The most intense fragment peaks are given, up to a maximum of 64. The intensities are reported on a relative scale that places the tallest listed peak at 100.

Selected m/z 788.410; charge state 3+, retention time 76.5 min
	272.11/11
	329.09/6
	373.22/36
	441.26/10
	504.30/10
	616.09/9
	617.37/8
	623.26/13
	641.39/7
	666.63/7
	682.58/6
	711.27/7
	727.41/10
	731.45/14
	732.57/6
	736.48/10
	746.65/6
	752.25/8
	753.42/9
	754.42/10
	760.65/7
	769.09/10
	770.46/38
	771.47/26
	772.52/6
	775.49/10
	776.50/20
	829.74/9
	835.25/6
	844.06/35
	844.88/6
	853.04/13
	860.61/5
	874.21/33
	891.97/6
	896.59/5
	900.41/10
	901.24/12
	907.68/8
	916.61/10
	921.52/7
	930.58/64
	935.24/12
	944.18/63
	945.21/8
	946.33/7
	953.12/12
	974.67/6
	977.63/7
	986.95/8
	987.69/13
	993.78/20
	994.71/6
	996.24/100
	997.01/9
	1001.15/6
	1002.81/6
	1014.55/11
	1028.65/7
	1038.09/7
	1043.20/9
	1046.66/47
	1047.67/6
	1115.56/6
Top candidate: EMVVSILELTTTTAQEIMTPR 99%
Molecular formula: C101H175N25O35S2 | Monoisotopic mass: 2362.2124 Da | Observed mass: 2362.208 Da | Order not fixed by the main ion series: E1-V3, S5-I6, L7-L9, T11-E16, P20-R21
Matched peaks:
mz,ion
272.11,y2
373.22,y3
441.26,b4-H2O
504.30,y4
617.37,y5
641.39,b6-H2O
736.48,b14-H2O²⁺
754.42,b7-H2O
844.06,y15-H2O²⁺
853.04,y15²⁺
874.21,b16²⁺ or y7
921.52,b17-H2O²⁺
930.58,b17²⁺
944.18,y17-H2O²⁺
953.12,y17²⁺
986.95,b18-H2O²⁺
996.24,b18²⁺
1002.81,y18²⁺
1014.55,b9
1028.65,y9-H2O
1043.20,y19-H2O²⁺
1046.66,y9 or b19²⁺
1115.56,b10

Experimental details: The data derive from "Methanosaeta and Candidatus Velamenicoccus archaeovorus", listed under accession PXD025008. Conditions of this sample: run type: fraction series; organism: Methanosaeta and Candidatus Velamenicoccus archaeovorus (enrichment culture); material: cells; medium: methanogenic medium with limonene as carbon source; extract: 10 000 S pellet (10kS cells); fraction: gel slice 02. The enzyme used for digestion was trypsin. Which instrument and fragmentation? LTQ Orbitrap Velos and CID. Low-resolution MS/MS; allow 0.5 m/z on fragment masses.